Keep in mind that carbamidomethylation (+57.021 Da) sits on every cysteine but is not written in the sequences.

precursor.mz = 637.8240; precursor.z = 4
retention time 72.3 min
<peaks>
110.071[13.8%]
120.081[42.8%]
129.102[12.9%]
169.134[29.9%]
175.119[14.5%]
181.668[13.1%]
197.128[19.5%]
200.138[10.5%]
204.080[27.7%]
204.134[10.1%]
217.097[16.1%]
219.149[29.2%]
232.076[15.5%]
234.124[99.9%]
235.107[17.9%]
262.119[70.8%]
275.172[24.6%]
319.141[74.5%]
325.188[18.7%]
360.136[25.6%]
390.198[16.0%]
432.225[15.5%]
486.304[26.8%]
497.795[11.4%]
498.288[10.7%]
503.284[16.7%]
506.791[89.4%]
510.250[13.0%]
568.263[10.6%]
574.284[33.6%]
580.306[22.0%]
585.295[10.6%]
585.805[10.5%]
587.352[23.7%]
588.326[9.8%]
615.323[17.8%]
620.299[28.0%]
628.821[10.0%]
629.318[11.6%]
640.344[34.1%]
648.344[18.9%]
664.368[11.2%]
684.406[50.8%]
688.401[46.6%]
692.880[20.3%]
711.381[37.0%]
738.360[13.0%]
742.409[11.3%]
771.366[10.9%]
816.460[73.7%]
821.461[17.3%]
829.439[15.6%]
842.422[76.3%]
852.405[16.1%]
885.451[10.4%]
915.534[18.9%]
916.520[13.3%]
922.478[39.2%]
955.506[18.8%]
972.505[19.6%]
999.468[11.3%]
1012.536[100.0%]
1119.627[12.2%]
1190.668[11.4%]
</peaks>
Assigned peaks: imm H = 110.07, imm F = 120.08, y1 = 175.12, a2 = 204.08, b2 = 232.08, b3 = 360.14, y5 = 587.35, y18³⁺ = 615.32, y19³⁺ = 648.34, y12²⁺ = 664.37, y6 = 684.41, y13²⁺ = 692.88, y14²⁺ = 742.41, y7 = 821.46, y16²⁺ = 829.44, y17-NH3²⁺ = 885.45, y18²⁺ = 922.48, y10 = 1119.63, y11 = 1190.67
Best candidate: CAQVFVGESSVGHAGQLHPAVIER (almost certain)
Modified residues: only the fixed ones; Elemental formula: C110H174N34O34S; Calculated mass: 2547.2652 Da; Matched intensity: 24%; Bond coverage: 14 of 23; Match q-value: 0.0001; Observed mass: 2547.267 Da; Order not fixed by the main ion series: C1-A2, V4-F5, G7-E8, G15-L17, A20-E23
Apparently also in the isolation window: NFGIMAHIDAGK (2+), giving y2 = 204.13, b2 = 262.12, y3 = 275.17, b3 = 319.14, y4 = 390.20, b4 = 432.23, y5 = 503.28, y6 = 640.34, y7 = 711.38, b7 = 771.37, y8 = 842.42, y9 = 955.51

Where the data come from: Material from Mycobacterium tuberculosis H37Rv was analysed. The protease used was trypsin. Acquired on Orbitrap Eclipse.